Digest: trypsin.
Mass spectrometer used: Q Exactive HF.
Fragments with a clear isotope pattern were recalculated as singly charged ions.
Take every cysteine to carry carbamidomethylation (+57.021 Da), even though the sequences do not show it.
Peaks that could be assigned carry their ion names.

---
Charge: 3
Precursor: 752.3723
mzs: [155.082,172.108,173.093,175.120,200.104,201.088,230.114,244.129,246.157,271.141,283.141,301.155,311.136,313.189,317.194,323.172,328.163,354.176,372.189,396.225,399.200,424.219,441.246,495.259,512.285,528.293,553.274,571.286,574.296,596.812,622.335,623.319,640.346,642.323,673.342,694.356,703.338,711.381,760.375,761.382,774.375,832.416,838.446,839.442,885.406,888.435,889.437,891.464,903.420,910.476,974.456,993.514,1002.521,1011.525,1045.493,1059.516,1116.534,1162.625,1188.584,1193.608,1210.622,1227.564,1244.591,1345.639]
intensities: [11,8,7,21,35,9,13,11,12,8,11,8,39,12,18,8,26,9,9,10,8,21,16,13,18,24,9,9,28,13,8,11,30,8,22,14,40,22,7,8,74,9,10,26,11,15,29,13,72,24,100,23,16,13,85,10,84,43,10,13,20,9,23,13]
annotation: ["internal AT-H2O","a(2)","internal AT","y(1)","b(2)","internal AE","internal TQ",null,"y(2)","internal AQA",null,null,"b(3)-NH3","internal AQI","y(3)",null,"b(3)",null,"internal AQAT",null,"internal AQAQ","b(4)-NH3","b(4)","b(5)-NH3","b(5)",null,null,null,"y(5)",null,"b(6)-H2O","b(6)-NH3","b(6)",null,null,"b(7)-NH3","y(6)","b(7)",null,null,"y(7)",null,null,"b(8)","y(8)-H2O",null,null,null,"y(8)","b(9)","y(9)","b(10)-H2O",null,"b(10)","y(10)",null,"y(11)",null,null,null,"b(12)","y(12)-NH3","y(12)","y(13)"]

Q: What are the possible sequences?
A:
1. QAQIAQAQATQAAAEAEQEAAR	99%

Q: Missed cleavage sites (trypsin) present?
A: There are none.